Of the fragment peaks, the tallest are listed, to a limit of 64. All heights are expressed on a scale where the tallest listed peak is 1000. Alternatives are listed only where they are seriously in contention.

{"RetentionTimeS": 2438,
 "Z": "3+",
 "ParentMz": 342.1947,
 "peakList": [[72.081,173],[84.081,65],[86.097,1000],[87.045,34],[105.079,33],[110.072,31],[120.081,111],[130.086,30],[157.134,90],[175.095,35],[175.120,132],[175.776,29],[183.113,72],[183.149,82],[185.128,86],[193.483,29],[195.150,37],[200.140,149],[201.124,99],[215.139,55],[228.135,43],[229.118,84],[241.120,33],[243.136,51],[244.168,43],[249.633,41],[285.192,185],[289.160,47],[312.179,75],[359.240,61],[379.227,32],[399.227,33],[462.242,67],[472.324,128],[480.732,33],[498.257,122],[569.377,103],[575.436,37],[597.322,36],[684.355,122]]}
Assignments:
- y1+ +R, 175.12
- y2+ +H, 312.18
- y3+ +W, 498.26
- y3++, 249.63
- y4+ +V, 597.32
- y5+ +S, 684.36
- y6++ +L, 399.23
- b2+ +LN, 228.14
- y3-NH3++, 241.12
- a2+, 200.14
- int(LS-H2O), 183.11
- int(LS), 201.12
- imm. V, 72.08
- imm. L/I, 86.10
- imm. H, 110.07
Candidate: LNLSVWHR - confident
Backbone bonds with an ion: 6 of 7; From protein: Synaptotagmin-like protein 2 (SYTL2, A6QP06); Residues: 723-730; Neutral mass: 1023.562 Da

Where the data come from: In terms of species, the sample is from Bos taurus. Experimental condition: strain: German Holstein; material: kidney cortex and medulla; medium: total mixed ration, 15% crude protein. Proteins were cut into peptides with trypsin. Instrument of acquisition: Q Exactive HF.